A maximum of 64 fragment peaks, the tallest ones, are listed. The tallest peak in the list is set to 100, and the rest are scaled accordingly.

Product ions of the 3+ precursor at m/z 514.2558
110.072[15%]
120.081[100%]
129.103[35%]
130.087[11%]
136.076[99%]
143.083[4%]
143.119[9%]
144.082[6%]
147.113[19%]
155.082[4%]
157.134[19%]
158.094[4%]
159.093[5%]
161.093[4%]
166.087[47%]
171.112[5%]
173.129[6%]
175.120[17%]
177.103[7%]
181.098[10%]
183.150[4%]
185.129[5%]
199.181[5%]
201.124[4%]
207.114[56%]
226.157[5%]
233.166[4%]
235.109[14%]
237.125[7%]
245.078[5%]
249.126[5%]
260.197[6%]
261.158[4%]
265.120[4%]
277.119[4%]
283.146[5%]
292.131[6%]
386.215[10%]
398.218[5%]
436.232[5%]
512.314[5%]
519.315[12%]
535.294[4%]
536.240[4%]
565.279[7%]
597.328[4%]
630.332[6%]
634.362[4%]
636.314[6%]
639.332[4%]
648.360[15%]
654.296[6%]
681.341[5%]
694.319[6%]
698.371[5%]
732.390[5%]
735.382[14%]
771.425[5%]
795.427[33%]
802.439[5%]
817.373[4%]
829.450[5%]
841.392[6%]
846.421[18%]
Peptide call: KPEEITKDEYAAF
Confidence: moderate, 70%
Precursor neutral mass: 1539.746 Da
Peak labels: 120.081 [F immonium], 136.076 [Y immonium], 166.087 [y1], 226.157 [b2], 237.125 [y2], 536.240 [KDEY internal], 597.328 [b5], 681.341 [b6-NH3], 698.371 [b6]

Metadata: The protease used was trypsin. The fragmentation method was HCD.